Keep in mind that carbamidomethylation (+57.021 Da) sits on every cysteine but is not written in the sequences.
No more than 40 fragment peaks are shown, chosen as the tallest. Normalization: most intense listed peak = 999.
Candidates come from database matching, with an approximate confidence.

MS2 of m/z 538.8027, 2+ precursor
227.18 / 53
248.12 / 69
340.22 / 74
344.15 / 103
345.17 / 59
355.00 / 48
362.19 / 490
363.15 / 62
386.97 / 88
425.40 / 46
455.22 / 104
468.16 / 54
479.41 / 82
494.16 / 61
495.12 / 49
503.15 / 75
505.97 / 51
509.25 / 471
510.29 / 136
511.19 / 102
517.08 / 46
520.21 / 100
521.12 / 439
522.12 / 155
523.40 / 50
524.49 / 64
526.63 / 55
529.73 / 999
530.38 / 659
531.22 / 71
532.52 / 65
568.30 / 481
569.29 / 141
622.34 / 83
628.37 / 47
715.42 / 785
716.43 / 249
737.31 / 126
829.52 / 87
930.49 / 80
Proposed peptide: LLLDLFNTQ - 99%
Precursor mass error: -0.5 ppm; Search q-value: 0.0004; From protein: D-cysteine desulfhydrase (dcyD, Q8XBC7); Location: 117-125; Species: Escherichia coli; Order taken from the database: none
Peaks accounted for: 227.18 b2 | 248.12 y2 | 340.22 b3 | 344.15 y3-H2O | 362.19 y3 | 363.15 y3 isotope | 455.22 b4 | 509.25 y4 | 510.29 y4 isotope | 529.73 prec-H2O^2 | 568.30 b5 | 569.29 b5 isotope | 622.34 y5 | 715.42 b6 | 716.43 b6 isotope | 737.31 y6 | 829.52 b7 | 930.49 b8

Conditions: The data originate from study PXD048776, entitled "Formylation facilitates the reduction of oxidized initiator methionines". The sample originates from Escherichia coli. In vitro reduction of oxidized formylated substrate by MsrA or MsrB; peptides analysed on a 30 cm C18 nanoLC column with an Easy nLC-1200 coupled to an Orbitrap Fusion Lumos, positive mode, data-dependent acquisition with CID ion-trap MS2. Recorded for this sample: method: C18 nanoLC, Orbitrap Fusion Lumos, positive mode, DDA CID. Proteolytic enzyme: trypsin. Spectra were acquired by CID fragmentation. Fragment tolerance: 0.5 m/z.